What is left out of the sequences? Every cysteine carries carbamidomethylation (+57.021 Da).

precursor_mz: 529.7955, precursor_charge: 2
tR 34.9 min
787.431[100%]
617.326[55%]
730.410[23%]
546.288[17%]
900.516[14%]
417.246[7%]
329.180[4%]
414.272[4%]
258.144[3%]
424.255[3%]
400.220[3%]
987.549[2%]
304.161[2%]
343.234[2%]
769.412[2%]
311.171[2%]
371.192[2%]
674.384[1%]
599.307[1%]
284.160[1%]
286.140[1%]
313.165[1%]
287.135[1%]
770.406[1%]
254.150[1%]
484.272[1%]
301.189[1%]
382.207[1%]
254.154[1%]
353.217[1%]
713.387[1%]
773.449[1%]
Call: ASIGLAELER
Conf.: very strong, 99%
Chemical formula: C45H79N13O16 | Calculated mass: 1057.5768 Da | Precursor mass error: -0.3 ppm | Matched intensity: 92% | Cleavages seen: 8 of 9 | Protein: non-specific protein-tyrosine kinase (CCNA_00163, A0A0H3C4L4) | Location: 389-398 | Organism: Caulobacter vibrioides | Order taken from the database: E9-R10
Peak assignments:
787.431[100%] "y7+"
617.326[55%] "y5+"
730.410[23%] "y6+"
546.288[17%] "y4+"
900.516[14%] "y8+"
417.246[7%] "y3+"
329.180[4%] "b4+"
414.272[4%] "?"
258.144[3%] "internal SIG"
424.255[3%] "b5-H2O+"
400.220[3%] "y3-NH3+"
987.549[2%] "y9+"
304.161[2%] "y2+"
343.234[2%] "?"
769.412[2%] "?"
311.171[2%] "b4-H2O+"
371.192[2%] "internal GLAE"
674.384[1%] "?"
599.307[1%] "?"
284.160[1%] "?"
286.140[1%] "?"
313.165[1%] "?"
287.135[1%] "y2-NH3+"
770.406[1%] "y7-NH3+"
254.150[1%] "b3-H2O+"
484.272[1%] "?"
301.189[1%] "a4+"
382.207[1%] "?"
254.154[1%] "?"
353.217[1%] "?"
713.387[1%] "y6-NH3+"
773.449[1%] "?"

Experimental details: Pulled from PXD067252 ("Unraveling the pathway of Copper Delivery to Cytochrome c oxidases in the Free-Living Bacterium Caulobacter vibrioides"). The sample analysed here came from Caulobacter vibrioides NA1000. Proteolysis was carried out with trypsin. Acquired on timsTOF Pro.